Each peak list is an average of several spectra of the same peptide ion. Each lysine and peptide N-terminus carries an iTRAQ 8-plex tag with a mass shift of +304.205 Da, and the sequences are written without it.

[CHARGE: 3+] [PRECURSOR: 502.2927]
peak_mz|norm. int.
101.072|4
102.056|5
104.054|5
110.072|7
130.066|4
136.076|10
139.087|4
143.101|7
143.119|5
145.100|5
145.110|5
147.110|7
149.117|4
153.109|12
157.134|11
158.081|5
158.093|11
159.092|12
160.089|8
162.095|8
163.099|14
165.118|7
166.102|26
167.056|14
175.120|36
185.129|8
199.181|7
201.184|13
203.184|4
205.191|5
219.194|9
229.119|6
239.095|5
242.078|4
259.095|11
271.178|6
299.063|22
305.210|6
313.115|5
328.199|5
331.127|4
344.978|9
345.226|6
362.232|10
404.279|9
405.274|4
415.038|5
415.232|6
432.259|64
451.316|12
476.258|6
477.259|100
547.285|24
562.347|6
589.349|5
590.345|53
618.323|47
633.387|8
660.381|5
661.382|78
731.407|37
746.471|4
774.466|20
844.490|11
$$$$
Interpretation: GDIAILADSGIR
Chance of being right: 99%
PTMs: only the fixed ones | Backbone bonds with an ion: 10 of 11 | Protein: L-lactate dehydrogenase (lldD, P33232) | Residues: 299-310
Annotation:
157.134  int(IA-CO)
158.093  y1-NH3
175.120  y1
185.129  int(IA)
229.119  int(DI)
271.178  y2-NH3
305.210  cleaved tag
328.199  y3-NH3
331.127  int(ADSG)
345.226  y3
362.232  b1
415.232  y4-NH3
432.259  y4
477.259  b2
547.285  y5
562.347  a3
590.345  b3
618.323  y6
633.387  a4
661.382  b4
731.407  y7
746.471  a5
774.466  b5
844.490  y8

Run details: Source organism: Escherichia coli. Fragmentation technique: HCD.